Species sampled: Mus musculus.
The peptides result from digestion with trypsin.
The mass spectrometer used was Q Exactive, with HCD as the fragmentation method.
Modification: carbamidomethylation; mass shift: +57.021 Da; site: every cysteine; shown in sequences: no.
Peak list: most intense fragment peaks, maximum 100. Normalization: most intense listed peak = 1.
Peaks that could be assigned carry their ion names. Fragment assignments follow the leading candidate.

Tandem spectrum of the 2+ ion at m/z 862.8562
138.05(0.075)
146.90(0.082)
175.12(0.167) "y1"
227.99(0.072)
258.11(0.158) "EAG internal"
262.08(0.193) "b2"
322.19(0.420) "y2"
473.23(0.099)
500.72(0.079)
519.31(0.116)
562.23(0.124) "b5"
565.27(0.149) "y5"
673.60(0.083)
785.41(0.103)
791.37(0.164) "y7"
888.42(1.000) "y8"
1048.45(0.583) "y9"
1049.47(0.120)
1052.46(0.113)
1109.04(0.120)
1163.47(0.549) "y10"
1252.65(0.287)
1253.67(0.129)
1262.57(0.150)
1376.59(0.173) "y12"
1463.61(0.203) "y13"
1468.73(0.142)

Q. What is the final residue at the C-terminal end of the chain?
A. It is arginine (R).

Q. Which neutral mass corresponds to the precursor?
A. (m/z − 1.00728) × 2 = 1723.698 Da.

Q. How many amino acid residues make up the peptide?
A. Its length is 15 residues.

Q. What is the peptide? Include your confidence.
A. TCSNVDCPPEAGDFR
Estimated confidence: 99%
Lower-ranked matches: none